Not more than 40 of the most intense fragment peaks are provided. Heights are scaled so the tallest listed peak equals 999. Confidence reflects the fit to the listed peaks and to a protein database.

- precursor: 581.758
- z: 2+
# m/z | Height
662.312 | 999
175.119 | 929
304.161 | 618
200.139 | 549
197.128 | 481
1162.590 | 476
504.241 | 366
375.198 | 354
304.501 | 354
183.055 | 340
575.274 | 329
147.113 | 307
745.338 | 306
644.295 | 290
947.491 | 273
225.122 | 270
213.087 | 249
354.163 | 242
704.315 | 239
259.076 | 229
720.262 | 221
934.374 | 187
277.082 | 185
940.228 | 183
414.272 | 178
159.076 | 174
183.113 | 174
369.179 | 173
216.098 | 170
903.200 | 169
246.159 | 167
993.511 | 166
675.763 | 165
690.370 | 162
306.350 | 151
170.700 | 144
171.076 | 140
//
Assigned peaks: {"159.076": "int. SA", "175.119": "y1", "197.128": "a2", "225.122": "b2", "259.076": "int. EM[Oxidation]-H2O", "277.082": "int. EM[Oxidation]", "304.161": "y2", "354.163": "b3", "375.198": "y3", "504.241": "y4", "575.274": "y5", "644.295": "y6-H2O", "662.312": "y6"}
Leading candidate: [Gln->pyro-Glu]-QLEM[Oxidation]SAEAER, 99%
Modified residues: cyclisation to pyroglutamate on the N-terminus and oxidation on M4 | Chemical formula: C46H75N13O20S | Monoisotopic mass: 1161.4972 Da | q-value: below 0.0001 | Observed mass: 1161.501 Da | Order not shown by the fragments: Q1-L2

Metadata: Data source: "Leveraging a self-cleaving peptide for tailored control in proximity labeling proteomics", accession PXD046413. The sample analysed here came from Homo sapiens. Sample details: material: cells; extract: streptavidin pull-down of biotinylated proteins. The proteins had been digested by trypsin. Acquired on Q Exactive HF. Fragment peaks have been charge-reduced to 1+ wherever their charge could be determined.